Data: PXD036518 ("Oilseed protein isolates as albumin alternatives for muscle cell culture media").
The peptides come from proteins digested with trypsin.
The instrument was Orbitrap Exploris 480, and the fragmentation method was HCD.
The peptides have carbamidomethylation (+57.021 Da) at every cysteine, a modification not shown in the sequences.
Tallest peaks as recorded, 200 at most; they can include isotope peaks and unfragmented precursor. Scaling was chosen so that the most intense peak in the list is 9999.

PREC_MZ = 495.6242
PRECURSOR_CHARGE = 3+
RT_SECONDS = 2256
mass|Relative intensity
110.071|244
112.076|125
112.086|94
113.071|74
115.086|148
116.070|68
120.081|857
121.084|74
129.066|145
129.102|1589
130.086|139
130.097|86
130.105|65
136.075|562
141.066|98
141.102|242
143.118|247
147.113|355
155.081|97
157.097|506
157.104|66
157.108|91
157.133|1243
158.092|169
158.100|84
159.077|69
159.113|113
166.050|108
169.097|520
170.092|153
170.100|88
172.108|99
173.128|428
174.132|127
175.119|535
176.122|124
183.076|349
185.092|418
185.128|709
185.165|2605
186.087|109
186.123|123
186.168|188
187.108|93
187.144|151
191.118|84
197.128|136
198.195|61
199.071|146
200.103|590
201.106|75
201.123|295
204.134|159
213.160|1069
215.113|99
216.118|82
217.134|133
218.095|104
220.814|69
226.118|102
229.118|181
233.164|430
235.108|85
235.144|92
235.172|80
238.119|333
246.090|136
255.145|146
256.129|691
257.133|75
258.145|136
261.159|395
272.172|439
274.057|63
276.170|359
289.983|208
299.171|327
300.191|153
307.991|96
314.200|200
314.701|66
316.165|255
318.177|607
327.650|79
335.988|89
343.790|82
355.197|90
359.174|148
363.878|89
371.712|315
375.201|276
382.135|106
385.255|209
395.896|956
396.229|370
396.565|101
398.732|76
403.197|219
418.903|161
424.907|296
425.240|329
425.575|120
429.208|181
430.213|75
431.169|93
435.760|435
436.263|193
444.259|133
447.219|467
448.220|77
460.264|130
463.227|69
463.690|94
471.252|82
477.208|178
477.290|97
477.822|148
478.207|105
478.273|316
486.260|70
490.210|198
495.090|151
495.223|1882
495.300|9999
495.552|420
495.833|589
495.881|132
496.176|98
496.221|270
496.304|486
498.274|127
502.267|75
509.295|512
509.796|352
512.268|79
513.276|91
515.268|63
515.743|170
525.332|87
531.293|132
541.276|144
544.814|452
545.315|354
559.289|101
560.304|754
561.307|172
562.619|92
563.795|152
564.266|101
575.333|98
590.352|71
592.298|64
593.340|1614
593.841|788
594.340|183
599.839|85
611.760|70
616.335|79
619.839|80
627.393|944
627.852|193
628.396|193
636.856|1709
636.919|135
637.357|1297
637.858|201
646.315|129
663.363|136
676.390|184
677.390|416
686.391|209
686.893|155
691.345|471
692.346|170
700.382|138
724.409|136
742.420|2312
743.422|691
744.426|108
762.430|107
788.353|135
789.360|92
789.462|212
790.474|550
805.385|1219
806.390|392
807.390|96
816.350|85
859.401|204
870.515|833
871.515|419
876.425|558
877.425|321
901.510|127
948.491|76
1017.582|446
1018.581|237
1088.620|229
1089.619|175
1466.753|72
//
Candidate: LVSPAFKN(+0.98)GGKLPR (confidence 0.99)
Chemical formula: C68H113N19O18
Precursor error: -0.2 ppm
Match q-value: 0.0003
Protein's organism: Glycine max
Precursor neutral mass: 1483.851 Da
Assigned peaks: y1 (175.119), y2 (272.172), y3 (385.255), y6 (627.393), y6++ (314.200), y7 (742.420), y7++ (371.712), y8 (870.515), y8++ (435.760), y9 (1017.582), y9++ (509.295), y10 (1088.620), y10++ (544.814), y11++ (593.340), y11+++ (395.896), y12++ (636.856), y12+++ (424.907), y13++ (686.391), b2 (213.160), b3 (300.191), y1-H2O (157.108), y1-NH3 (158.092), y2-NH3 (255.145), y12-H2O++ (627.852), y13-H2O++ (677.390), a2 (185.165), int(PA-CO) (141.102), int(SP-CO) (157.097), int(VS-CO) (159.113), int(PA) (169.097), int(SP) (185.092), int(GK) (186.123), int(VS) (187.108), int(SPA-H2O) (238.119), int(SPA) (256.129), int(FK) (276.170), int(PAF) (316.165), int(VSPA) (355.197), int(SPAF) (403.197), int(PAFK) (444.259), int(FKN(+0.98)G) (448.220), int(PAFKN(+0.98)) (559.289), Imm-R-NH3 (112.086), Imm-F (120.081), Imm-F isotope (121.084), int(PA) isotope (170.100), y1 isotope (176.122), a2 isotope (186.168), int(SPA) isotope (257.133), y6++ isotope (314.701), y11+++ isotope (396.229), y11+++ 2nd isotope (396.565), y12+++ isotope (425.240), y12+++ 2nd isotope (425.575), y8++ isotope (436.263), y9++ isotope (509.796), y10++ isotope (545.315), y11++ isotope (593.841), y11++ 2nd isotope (594.340), y6 isotope (628.396), y12++ isotope (637.357), y12++ 2nd isotope (637.858), y13++ isotope (686.893), y7 isotope (743.422), y7 2nd isotope (744.426), y8 isotope (871.515), y9 isotope (1018.581), y10 isotope (1089.619)